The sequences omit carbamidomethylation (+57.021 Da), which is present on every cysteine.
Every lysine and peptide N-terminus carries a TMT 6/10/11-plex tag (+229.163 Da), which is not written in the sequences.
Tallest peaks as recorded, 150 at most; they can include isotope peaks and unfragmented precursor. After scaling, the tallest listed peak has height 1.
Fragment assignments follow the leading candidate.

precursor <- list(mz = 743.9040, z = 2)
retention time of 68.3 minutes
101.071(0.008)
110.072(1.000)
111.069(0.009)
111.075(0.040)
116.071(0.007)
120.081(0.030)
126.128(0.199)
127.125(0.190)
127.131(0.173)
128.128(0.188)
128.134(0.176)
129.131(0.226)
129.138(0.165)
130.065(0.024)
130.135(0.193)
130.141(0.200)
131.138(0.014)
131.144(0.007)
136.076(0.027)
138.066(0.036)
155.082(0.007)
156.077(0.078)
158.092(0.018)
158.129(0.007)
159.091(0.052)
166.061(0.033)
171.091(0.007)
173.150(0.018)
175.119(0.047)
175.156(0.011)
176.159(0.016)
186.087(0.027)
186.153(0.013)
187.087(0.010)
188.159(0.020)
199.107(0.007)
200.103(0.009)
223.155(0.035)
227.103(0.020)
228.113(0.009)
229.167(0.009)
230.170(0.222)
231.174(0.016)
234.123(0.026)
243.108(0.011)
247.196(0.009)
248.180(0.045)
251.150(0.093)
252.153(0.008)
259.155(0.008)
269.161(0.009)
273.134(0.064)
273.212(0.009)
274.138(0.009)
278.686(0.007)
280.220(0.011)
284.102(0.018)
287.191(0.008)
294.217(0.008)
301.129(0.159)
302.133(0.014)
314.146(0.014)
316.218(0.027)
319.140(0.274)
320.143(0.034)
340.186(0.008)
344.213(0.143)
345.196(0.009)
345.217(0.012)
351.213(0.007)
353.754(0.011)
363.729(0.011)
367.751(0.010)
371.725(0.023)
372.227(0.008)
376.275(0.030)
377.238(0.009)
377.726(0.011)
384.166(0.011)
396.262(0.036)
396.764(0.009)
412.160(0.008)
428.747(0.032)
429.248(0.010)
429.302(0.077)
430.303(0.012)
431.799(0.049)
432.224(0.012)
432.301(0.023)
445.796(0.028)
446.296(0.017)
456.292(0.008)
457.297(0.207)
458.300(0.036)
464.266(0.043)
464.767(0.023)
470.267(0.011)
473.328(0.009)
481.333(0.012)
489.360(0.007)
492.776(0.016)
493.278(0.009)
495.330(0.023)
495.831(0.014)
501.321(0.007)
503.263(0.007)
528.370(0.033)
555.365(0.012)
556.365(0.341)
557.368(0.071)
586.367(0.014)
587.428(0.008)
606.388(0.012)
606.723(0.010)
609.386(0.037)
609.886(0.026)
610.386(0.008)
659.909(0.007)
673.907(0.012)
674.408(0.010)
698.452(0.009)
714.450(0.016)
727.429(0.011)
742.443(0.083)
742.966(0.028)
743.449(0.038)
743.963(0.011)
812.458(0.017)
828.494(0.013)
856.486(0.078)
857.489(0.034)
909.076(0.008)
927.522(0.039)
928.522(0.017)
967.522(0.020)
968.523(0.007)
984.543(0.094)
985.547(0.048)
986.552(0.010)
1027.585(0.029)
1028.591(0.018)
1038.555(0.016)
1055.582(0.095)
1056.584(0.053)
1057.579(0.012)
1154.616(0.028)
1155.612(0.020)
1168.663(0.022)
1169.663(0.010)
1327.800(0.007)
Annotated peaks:
319.140 → y(2)+
432.224 → y(3)+
503.263 → y(4)+
344.213 → b(1)+
457.297 → b(2)+
556.365 → b(3)+
856.486 → b(5)+
927.522 → b(6)+
984.543 → b(7)+
1055.582 → b(8)+
1168.663 → b(9)+
301.129 → y(2)-H2O+
967.522 → b(7)-NH3+
1038.555 → b(8)-NH3+
316.218 → a(1)+
429.302 → a(2)+
528.370 → a(3)+
828.494 → a(5)+
1027.585 → a(8)+
158.092 → internal-NA-CO
186.087 → internal-NA
200.103 → internal-AGA
223.155 → internal-LH-CO
243.108 → internal-NAG
251.150 → internal-LH
314.146 → internal-NAGA
110.072 → Imm-H
136.076 → Imm-Y
159.091 → Imm-W
230.170 → cleaved tag
126.128 → reporter
127.125 → reporter
127.131 → reporter
128.128 → reporter
128.134 → reporter
129.131 → reporter
129.138 → reporter
130.135 → reporter
130.141 → reporter
131.138 → reporter
131.144 → reporter
111.075 → Imm-H isotope
231.174 → cleaved tag isotope
252.153 → internal-LH isotope
302.133 → y(2)-H2O+ isotope
320.143 → y(2)+ isotope
345.217 → b(1)+ isotope
430.303 → a(2)+ isotope
458.300 → b(2)+ isotope
557.368 → b(3)+ isotope
857.489 → b(5)+ isotope
928.522 → b(6)+ isotope
968.523 → b(7)-NH3+ isotope
985.547 → b(7)+ isotope
986.552 → b(7)+ 2nd isotope
1028.591 → a(8)+ isotope
1056.584 → b(8)+ isotope
1057.579 → b(8)+ 2nd isotope
1169.663 → b(9)+ isotope
Top hit: NLVWNAGALHY
Estimated confidence: near certain
Elemental formula: C67[13C]4H104N17[15N]O17
Intensity explained: 77%
Backbone bonds with an ion: 8 of 10
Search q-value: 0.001
Protein's organism: Homo sapiens
Observed mass: 1485.793 Da
Specificity: one end was not made by the enzyme
Stretches of unproven order: W4-N5, H10-Y11

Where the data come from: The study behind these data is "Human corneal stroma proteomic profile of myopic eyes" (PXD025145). Sample: Homo sapiens. The protease here was trypsin. Setup: Q Exactive, HCD.